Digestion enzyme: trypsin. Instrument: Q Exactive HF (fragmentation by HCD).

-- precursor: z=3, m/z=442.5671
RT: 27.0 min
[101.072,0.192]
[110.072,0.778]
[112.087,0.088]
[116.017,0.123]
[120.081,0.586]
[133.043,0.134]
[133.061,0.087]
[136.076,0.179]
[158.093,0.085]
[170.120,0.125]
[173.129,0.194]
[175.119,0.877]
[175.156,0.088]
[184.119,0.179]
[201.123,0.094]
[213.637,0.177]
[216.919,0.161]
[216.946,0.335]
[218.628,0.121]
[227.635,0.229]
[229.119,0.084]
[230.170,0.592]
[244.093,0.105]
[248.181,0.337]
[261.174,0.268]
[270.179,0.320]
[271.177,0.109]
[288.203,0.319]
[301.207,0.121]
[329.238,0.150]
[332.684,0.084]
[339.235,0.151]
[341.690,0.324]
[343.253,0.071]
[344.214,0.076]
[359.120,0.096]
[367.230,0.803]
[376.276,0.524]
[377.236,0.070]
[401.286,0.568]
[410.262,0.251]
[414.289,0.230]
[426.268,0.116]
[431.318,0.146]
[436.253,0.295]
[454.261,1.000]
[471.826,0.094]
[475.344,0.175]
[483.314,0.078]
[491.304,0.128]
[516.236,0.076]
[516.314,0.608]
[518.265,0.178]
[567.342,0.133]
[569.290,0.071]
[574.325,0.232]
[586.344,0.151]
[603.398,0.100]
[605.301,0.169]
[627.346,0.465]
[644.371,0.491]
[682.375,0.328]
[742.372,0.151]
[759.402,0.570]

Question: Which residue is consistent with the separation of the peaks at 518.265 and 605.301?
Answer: Peak-to-peak difference 87.036; matches serine (S), residue mass 87.032.

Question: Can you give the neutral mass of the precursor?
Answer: First m/z − 1.00728, then × 3: 1324.679 Da.

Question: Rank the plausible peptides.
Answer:
* (+229.16)-ALC(+57.02)FSSQQR (99%)

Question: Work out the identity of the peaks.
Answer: 101.072 is imm Q, 112.087 is imm R-NH3, 120.081 is imm F, 133.043 is imm C(cam), 158.093 is y_1-NH3, 175.119 is y_1, 230.170 is whole tag, 301.207 is b_1, 414.289 is b_2, 518.265 is y_4, 574.325 is b_3, 605.301 is y_5
Probable co-eluting peptide: (+229.16)-HSLDQDLLR, charge 3, m/z 442.58; its peaks: 288.203 is y_2, 401.286 is y_3, 454.261 is b_2, 516.314 is y_4, 567.342 is b_3, 644.371 is y_5, 682.375 is b_4, 759.402 is y_6